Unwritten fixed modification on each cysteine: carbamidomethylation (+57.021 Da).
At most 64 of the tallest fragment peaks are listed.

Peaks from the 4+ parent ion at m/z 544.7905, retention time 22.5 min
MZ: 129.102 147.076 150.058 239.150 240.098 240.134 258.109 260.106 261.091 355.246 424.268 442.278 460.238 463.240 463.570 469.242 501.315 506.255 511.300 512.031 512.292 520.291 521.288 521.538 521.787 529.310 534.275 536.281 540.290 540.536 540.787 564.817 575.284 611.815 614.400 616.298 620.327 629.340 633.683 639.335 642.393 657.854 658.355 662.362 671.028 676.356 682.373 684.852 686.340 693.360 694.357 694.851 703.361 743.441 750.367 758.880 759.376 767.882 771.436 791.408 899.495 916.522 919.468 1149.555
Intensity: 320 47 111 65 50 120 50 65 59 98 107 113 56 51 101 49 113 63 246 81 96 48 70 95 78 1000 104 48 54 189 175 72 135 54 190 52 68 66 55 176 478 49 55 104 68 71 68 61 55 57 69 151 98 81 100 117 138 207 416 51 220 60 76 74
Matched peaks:
- y1 +M, 150.058
- y4 +KQQ, 534.275
- y5 +K, 662.362
- y6 +E, 791.408
- y8 +GA, 919.468
- y8²⁺, 460.238
- y10 +TE, 1149.555
- y10²⁺, 575.284
- y11²⁺ +K, 639.335
- y12²⁺ +Q, 703.361
- y12³⁺, 469.242
- y13²⁺ +E, 767.882
- b3 +RVV, 355.246
- b4 +S, 442.278
- b5 +S, 529.310
- b6 +I, 642.393
- b7 +E, 771.436
- b8 +Q, 899.495
- b10²⁺ +KT, 564.817
- b11²⁺ +E, 629.340
- b12²⁺ +G, 657.854
- b17³⁺, 633.683
- y2-H2O, 260.106
- y2-NH3, 261.091
- y12-H2O²⁺, 694.357
- y12-NH3²⁺, 694.851
- y13-H2O²⁺, 758.880
- b2-NH3, 239.150
- b4-H2O, 424.268
- b5-H2O, 511.300
- a5, 501.315
- a6, 614.400
- a7, 743.441
- prec-H2O⁴⁺, 540.290
- prec-NH3⁴⁺, 540.536
- int. EQ-H2O, 240.098
- int. EQ, 258.109
- prec-NH3⁴⁺ 13C, 540.787
- b12²⁺ 13C, 658.355
- y13-H2O²⁺ 13C, 759.376
Best candidate: RVVSSIEQKTEGAEKKQQM
Posterior probability: 99%
Modified residues: none | Theoretical neutral mass: 2175.1318 Da | Intensity explained: 75% | Bond coverage: 15 of 18 | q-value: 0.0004 | Source protein: 14-3-3 protein zeta/delta (YWHAZ, P63104) | Residues: 60-78 | Observed mass: 2175.133 Da

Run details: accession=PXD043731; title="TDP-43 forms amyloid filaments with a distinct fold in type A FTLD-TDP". The specimen is from Homo sapiens. Cleaved with chymotrypsin. The spectra come from Orbitrap Eclipse, and fragmentation was by HCD.